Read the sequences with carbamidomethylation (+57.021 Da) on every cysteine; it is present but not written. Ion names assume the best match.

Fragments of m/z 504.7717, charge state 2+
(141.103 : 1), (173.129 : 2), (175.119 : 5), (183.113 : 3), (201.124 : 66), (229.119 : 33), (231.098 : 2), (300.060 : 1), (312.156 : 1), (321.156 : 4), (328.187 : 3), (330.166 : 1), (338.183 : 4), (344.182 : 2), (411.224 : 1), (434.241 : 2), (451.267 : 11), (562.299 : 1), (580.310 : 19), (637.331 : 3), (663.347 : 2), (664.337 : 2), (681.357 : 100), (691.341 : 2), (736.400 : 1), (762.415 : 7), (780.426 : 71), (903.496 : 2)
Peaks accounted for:
175.119 → y1 +R
338.183 → y2 +Y
451.267 → y3 +L
580.310 → y4 +E
681.357 → y5 +T
780.426 → y6 +V
229.119 → b2 +DL
328.187 → b3 +V
321.156 → y2-NH3
434.241 → y3-NH3
562.299 → y4-H2O
663.347 → y5-H2O
664.337 → y5-NH3
762.415 → y6-H2O
411.224 → b4-H2O
201.124 → a2
231.098 → int. TE
312.156 → int. VTE-H2O
330.166 → int. VTE
344.182 → int. TEL
Candidates:
#1 DLVTELYR [very high]
Chemical formula: C45H73N11O15; Share of listed intensity explained: 96%; Bonds covered: 6 of 7; Source protein: 5'-deoxynucleotidase HDDC2 (LOC113501642, A0A7E5WDV7); Neutral mass: 1007.529 Da; Order not fixed by the main ion series: D1-L2

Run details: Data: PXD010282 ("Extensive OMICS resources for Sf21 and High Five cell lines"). Organisms in this study: Spodoptera frugiperda and Trichoplusia ni. The sample: strain: High Five; material: cells; extract: tryptic peptides, high pH reversed-phase prefractionated; method: MaxQuant Andromeda peak list, HCD FTMS. Proteolysis: trypsin. Fragment peaks have been charge-reduced to 1+ wherever their charge could be determined.